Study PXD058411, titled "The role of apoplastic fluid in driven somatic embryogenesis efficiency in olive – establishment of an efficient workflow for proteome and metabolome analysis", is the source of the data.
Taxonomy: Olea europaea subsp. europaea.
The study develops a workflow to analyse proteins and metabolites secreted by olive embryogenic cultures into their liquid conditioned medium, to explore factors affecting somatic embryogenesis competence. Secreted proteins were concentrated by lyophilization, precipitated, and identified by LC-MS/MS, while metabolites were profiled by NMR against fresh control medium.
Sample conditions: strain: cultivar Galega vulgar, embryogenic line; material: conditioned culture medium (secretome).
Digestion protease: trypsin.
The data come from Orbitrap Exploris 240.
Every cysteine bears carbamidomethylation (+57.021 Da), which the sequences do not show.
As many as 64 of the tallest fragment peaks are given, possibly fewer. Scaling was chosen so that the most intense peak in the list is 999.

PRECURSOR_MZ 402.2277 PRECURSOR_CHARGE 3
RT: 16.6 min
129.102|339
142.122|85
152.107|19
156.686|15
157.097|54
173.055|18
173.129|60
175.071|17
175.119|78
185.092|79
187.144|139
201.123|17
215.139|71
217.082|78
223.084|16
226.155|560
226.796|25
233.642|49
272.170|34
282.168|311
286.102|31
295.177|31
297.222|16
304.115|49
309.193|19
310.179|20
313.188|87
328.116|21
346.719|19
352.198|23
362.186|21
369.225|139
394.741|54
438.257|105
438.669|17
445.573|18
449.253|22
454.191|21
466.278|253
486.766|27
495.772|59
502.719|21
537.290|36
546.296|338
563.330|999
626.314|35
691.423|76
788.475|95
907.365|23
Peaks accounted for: {"175.119": "y1", "272.170": "y2", "369.225": "y3", "466.278": "y4", "233.642": "y4(2+)", "563.330": "y5", "282.168": "y5(2+)", "691.423": "y6", "788.475": "y7", "394.741": "y7(2+)", "438.257": "y8(2+)", "495.772": "y9(2+)", "546.296": "y10(2+)", "215.139": "b2", "352.198": "y3-NH3", "449.253": "y4-NH3", "486.766": "y9-H2O(2+)", "537.290": "y10-H2O(2+)", "187.144": "a2", "157.097": "internal SP-CO", "185.092": "internal SP", "217.082": "internal TD", "226.155": "internal PK", "286.102": "internal TDS-H2O", "295.177": "internal SPK-H2O", "304.115": "internal TDS", "313.188": "internal SPK"}
Best match: ITDSPKPPPPR (prob. 99%)
Molecular formula: C54H89N15O16; Theoretical neutral mass: 1203.6612 Da; Mass error: +0.1 ppm; Explained intensity: 82%; Backbone bonds with an ion: 10 of 10; Neutral mass: 1203.661 Da; Order not fixed by the main ion series: none